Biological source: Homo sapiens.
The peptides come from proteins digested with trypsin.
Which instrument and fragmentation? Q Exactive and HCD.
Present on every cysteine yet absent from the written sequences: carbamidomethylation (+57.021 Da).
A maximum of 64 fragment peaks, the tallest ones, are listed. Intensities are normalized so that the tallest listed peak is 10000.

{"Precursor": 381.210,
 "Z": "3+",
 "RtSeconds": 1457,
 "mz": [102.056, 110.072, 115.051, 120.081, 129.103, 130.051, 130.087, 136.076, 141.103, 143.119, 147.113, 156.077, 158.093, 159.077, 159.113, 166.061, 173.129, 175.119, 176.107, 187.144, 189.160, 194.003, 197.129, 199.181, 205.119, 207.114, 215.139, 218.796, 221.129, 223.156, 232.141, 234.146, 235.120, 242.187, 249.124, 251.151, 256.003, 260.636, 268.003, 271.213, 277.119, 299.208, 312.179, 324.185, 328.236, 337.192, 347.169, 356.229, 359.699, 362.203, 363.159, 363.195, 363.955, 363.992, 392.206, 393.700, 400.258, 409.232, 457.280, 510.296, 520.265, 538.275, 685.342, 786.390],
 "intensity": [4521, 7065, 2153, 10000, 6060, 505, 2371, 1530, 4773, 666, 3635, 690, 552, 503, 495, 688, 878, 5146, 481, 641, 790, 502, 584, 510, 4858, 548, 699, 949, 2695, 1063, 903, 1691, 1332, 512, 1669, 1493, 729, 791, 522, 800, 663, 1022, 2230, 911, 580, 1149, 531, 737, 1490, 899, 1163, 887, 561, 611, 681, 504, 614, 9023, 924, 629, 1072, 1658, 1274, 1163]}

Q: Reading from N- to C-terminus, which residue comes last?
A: Arginine (R).

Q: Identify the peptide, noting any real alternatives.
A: K(+114.04)LTFEPHR
Est. probability: 0.99
Could also be: none

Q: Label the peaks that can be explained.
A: 102.056 is E immonium; 110.072 is H immonium; 120.081 is F immonium; 158.093 is y1-NH3; 175.119 is y1; 187.144 is int. LT-CO; 197.129 is int. LT-H2O; 205.119 is y3++; 215.139 is int. LT; 221.129 is int. TF-CO; 235.120 is int. PH; 249.124 is int. TF; 260.636 is y4-H2O++; 277.119 is int. FE; 312.179 is y2; 328.236 is a2; 356.229 is b2; 392.206 is y3-NH3; 393.700 is y6++; 409.232 is y3; 457.280 is b3; 520.265 is y4-H2O; 538.275 is y4; 685.342 is y5; 786.390 is y6

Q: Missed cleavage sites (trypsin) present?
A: No.

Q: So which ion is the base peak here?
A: At m/z 120.081 the ion is F immonium, which denotes the immonium ion of phenylalanine.

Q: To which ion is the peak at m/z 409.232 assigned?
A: At m/z 409.232 the ion is y3, which denotes the last 3 residues (PHR), charge 1+.